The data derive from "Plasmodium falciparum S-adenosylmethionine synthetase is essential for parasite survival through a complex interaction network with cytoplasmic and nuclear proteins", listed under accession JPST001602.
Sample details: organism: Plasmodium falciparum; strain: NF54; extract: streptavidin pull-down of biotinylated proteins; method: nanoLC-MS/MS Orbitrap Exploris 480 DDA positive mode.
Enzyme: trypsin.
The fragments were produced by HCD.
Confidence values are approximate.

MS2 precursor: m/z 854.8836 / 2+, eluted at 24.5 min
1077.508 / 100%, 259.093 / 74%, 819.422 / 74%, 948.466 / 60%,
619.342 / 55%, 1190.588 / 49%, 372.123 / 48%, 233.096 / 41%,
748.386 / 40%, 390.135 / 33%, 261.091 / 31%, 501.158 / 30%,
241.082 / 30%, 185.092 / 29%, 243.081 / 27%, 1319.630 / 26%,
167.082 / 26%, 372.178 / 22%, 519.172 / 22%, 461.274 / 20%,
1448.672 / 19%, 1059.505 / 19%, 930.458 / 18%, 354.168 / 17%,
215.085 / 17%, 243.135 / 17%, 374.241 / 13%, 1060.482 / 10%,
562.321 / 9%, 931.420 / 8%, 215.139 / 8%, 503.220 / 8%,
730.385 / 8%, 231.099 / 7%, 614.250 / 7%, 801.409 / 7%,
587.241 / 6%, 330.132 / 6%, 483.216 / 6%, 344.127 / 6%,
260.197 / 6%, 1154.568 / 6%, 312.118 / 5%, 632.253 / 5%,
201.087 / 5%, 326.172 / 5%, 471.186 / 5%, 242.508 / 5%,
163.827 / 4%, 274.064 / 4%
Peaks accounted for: 260.197 -> y_2; 374.241 -> y_3; 461.274 -> y_4; 562.321 -> y_5; 619.342 -> y_6; 748.386 -> y_7; 819.422 -> y_8; 948.466 -> y_9; 1077.508 -> y_10; 1190.588 -> y_11; 1319.630 -> y_12; 1448.672 -> y_13; 261.091 -> b_2; 390.135 -> b_3; 519.172 -> b_4; 632.253 -> b_5; 730.385 -> y_7-H2O; 801.409 -> y_8-H2O; 930.458 -> y_9-H2O; 1059.505 -> y_10-H2O; 1060.482 -> y_10-NH3; 243.081 -> b_2-H2O; 372.123 -> b_3-H2O; 501.158 -> b_4-H2O; 614.250 -> b_5-H2O; 233.096 -> a_2; 201.087 -> int(EA); 215.139 -> int(EL-CO); 231.099 -> int(EE-CO); 241.082 -> int(EE-H2O); 243.135 -> int(EL); 259.093 -> int(EE); 312.118 -> int(EEA-H2O); 330.132 -> int(EEA); 354.168 -> int(EEL-H2O); 372.178 -> int(EEL); 503.220 -> int(MEEL)
Proposed peptide: EMEELEEAEGTSNLK
Confidence in the match: 99%
Other candidates: none in contention
Elemental formula: C69H113N17O31S
Explained intensity: 88%
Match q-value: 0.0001
Precursor neutral mass: 1707.753 Da
Residues whose order the peaks leave open: E1-M2, L14-K15